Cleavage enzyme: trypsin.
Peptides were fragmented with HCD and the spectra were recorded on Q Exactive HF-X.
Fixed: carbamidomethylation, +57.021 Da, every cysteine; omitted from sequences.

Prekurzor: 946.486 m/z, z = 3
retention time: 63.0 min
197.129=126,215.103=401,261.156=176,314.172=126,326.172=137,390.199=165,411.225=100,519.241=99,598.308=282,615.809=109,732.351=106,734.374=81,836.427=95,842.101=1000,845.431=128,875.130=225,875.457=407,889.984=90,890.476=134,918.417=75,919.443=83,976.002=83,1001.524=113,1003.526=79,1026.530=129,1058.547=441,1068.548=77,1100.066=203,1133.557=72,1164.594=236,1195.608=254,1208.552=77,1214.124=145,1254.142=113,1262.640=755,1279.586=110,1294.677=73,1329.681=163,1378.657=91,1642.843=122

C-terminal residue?
Lysine, K.

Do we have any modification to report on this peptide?
Nope.

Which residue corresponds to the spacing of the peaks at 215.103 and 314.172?
The gap equals 99.069 and corresponds to valine (V), which has a residue mass of 99.068.

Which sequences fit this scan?
1. VDVPVEFTGDRTQVVHGGVLNVEEGGK	high, 99%

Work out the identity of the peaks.
| m/z | ion |
|---|---|
| 261.156 | y3 |
| 390.199 | y4 |
| 519.241 | y5 |
| 732.351 | y7 |
| 845.431 | y8 |
| 1001.524 | y10 |
| 1058.547 | y11 |
| 1195.608 | y12 |
| 598.308 | y12^2+ |
| 1294.677 | y13 |
| 889.984 | y17^2+ |
| 976.002 | y19^2+ |
| 1026.530 | y20^2+ |
| 1100.066 | y21^2+ |
| 1164.594 | y22^2+ |
| 1214.124 | y23^2+ |
| 1262.640 | y24^2+ |
| 842.101 | y24^3+ |
| 215.103 | b2 |
| 314.172 | b3 |
| 411.225 | b4 |
| 1642.843 | b15 |
| 1254.142 | y24-NH3^2+ |
| 197.129 | internal VP |
| 326.172 | internal PVE |